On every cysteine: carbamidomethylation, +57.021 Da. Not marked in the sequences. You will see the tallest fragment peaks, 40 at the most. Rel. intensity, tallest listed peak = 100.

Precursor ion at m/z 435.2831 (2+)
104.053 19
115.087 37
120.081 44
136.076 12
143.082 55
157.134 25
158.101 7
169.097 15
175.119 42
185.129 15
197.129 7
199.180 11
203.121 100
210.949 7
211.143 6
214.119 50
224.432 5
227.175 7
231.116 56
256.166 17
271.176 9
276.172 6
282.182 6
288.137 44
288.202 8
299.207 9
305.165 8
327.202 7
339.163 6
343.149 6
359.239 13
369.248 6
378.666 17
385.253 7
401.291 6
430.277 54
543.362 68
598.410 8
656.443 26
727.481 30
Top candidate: AAALLAALR
Certainty: firm
Alternatives: n/a
Modifications: none; Chemical formula: C39H72N12O10; Calculated monoisotopic mass: 868.5494 Da; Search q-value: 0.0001; From protein: Flagellar associated protein (CHLRE_09g387689v5, A0A2K3DDV4); Precursor neutral mass: 868.552 Da; Residues whose order the peaks leave open: none
What each peak is:
m/z 115.087: a2
m/z 143.082: b2
m/z 157.134: int AL-CO
m/z 175.119: y1
m/z 185.129: int AL
m/z 199.180: int LL-CO
m/z 214.119: b3
m/z 227.175: int LL
m/z 256.166: int AAL
m/z 271.176: y2-NH3
m/z 288.202: y2
m/z 299.207: a4
m/z 327.202: b4
m/z 359.239: y3
m/z 369.248: int AALL
m/z 430.277: y4
m/z 543.362: y5
m/z 656.443: y6
m/z 727.481: y7

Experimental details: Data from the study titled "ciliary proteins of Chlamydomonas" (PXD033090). Origin (species): Chlamydomonas reinhardtii. Sample conditions: strain: 21gr (CC-1690, mt+); genotype: wild type; material: cilia. Protein digestion was performed with trypsin. Instrument and fragmentation method: Q Exactive HF, HCD.